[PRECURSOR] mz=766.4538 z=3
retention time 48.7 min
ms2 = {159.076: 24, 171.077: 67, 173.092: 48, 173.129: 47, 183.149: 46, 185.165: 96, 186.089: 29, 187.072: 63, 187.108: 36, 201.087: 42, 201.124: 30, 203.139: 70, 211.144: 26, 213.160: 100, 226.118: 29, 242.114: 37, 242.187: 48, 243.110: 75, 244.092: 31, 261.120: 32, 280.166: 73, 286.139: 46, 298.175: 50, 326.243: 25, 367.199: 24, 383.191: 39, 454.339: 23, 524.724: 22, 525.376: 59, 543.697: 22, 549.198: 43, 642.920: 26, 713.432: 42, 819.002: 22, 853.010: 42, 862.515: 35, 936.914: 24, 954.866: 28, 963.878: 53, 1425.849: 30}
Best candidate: LVLKAPDKNVIFSPLSISTALA
Probability correct: 0.90
Lower-ranked matches: none found
PTMs: none | Explained intensity: 36% | Backbone bonds with an ion: 6 of 21 | Protein: Alpha-1-antichymotrypsin (SERPINA3, P01011) | Residues: 64-85 | Species: Homo sapiens | Order taken from the database: L1-V2, P6-S13, P14-A20, L21-A22
Assigned peaks: a2 185.165, y2 203.139, b2 213.160, int SPL-H2O 280.166, int SPL 298.175, b3 326.243, b4 454.339, b5 525.376, b13^2 713.432, b16-H2O^2 853.010, b13 1425.849

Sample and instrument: The material is from Homo sapiens. Experimental condition: material: urine; method: CE-MS/MS, Orbitrap Velos, positive mode, HCD. Prep note: protease digestion skipped.